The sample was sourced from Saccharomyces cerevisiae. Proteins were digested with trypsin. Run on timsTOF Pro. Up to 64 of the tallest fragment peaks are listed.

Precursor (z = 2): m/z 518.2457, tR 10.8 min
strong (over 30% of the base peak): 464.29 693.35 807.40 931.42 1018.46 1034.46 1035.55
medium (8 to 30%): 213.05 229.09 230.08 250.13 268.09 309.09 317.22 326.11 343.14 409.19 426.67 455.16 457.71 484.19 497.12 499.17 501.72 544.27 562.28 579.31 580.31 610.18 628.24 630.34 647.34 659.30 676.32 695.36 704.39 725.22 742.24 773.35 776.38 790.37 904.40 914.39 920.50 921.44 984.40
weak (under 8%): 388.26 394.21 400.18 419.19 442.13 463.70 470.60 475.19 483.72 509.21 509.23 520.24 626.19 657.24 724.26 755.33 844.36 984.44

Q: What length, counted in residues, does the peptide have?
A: Residues: 9.

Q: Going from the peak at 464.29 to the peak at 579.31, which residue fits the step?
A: The interval measures 115.02 and matches aspartate (D), residue mass 115.03.

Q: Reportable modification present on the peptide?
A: Negative.

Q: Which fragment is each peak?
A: y3 = 317.22; y4 = 464.29; y5 = 579.31; y6 = 693.35; y7 = 807.40; y8 = 921.44; b2 = 229.09; b3 = 343.14; y5-NH3 = 562.28; y6-NH3 = 676.32; y7-NH3 = 790.37; y8-NH3 = 904.40; b3-NH3 = 326.11

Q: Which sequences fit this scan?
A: NNNNDFGIK (high, 99%)

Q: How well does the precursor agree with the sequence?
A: By calculation the m/z is 518.2463, which means an error of -1.2 ppm.

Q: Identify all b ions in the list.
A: b2 and b3.